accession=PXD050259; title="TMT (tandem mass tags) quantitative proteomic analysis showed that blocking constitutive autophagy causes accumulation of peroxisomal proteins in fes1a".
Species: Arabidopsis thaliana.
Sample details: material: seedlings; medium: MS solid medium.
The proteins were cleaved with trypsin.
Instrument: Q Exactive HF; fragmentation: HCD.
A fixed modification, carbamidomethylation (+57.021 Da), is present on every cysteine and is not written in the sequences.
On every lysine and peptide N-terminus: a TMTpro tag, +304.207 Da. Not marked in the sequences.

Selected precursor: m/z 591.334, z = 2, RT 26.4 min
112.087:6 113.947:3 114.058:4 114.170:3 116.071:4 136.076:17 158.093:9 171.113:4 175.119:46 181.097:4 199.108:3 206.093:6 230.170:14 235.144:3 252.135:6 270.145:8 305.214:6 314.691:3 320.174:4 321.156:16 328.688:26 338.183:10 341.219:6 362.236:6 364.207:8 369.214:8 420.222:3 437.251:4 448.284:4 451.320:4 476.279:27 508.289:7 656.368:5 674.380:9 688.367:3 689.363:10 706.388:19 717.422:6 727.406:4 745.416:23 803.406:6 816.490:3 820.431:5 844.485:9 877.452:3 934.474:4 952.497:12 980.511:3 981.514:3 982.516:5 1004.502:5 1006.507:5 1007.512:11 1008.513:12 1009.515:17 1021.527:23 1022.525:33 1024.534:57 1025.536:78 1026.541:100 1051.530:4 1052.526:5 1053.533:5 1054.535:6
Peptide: GNPTAVYR
Certainty: 0.99
Calculated monoisotopic mass: 1180.6525 Da; Backbone bonds with an ion: 6 of 7; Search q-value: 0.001; Order not fixed by the main ion series: P3-T4
Peak identities: 175.119: y1 +R, 338.183: y2 +Y, 437.251: y3 +V, 508.289: y4 +A, 706.388: y6 +PT, 820.431: y7 +N, 362.236: b1 +G, 476.279: b2 +N, 674.380: b4 +PT, 745.416: b5 +A, 844.485: b6 +V, 158.093: y1-NH3, 320.174: y2-H2O, 321.156: y2-NH3, 420.222: y3-NH3, 689.363: y6-NH3, 803.406: y7-NH3, 656.368: b4-H2O, 727.406: b5-H2O, 448.284: a2, 717.422: a5, 816.490: a6, 252.135: internal PTA-H2O, 270.145: internal PTA, 369.214: internal PTAV, 112.087: imm. R-NH3, 136.076: imm. Y, 305.214: tag ion